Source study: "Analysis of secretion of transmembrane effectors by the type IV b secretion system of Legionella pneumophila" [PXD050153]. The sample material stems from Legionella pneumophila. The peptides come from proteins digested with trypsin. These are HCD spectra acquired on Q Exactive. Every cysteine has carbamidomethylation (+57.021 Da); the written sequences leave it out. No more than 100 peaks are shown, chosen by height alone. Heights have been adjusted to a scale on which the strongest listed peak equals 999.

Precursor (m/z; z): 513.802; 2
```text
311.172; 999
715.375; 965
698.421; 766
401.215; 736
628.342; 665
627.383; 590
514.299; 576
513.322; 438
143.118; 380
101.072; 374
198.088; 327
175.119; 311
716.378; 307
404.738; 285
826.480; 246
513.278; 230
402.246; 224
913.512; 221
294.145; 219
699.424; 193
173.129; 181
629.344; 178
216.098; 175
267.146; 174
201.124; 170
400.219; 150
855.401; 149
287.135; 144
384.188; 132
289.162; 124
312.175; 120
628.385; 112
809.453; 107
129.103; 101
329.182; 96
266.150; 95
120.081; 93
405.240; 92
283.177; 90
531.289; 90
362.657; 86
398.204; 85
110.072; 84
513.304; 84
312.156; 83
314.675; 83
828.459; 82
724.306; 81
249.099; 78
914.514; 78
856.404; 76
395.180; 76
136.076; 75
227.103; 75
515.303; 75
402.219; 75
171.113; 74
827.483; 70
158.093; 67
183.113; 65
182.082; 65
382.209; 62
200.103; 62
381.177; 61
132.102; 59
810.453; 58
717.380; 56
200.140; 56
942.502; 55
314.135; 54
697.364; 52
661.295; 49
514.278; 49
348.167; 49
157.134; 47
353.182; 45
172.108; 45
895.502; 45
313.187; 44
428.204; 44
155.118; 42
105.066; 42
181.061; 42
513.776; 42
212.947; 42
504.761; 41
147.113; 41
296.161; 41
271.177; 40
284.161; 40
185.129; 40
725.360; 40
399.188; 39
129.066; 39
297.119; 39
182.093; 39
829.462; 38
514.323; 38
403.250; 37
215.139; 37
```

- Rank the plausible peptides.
  LSQALLPER [almost certain]

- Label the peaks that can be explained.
  175.119  y1
401.215  y3
627.383  y5
698.421  y6
826.480  y7
913.512  y8
201.124  b2
329.182  b3
400.219  b4
158.093  y1-17
287.135  y2-17
384.188  y3-17
809.453  y7-17
404.738  y7-18^2
895.502  y8-18
183.113  b2-18
311.172  b3-18
312.156  b3-17
382.209  b4-18
173.129  a2
157.134  int AL-28
172.108  int QA-28
185.129  int AL
198.088  int SQ-18
200.103  int QA
216.098  int SQ
227.103  int PE
313.187  int QAL
101.072  imm(Q)
312.175  b3-18 13C
402.219  y3 13C
405.240  y7-18^2 13C
628.385  y5 13C
699.424  y6 13C
810.453  y7-17 13C
827.483  y7 13C
914.514  y8 13C

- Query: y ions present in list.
  y1, y3, y5, y6, y7 and y8.

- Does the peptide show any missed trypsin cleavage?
  No missed sites.

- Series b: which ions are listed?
  b2, b3 and b4.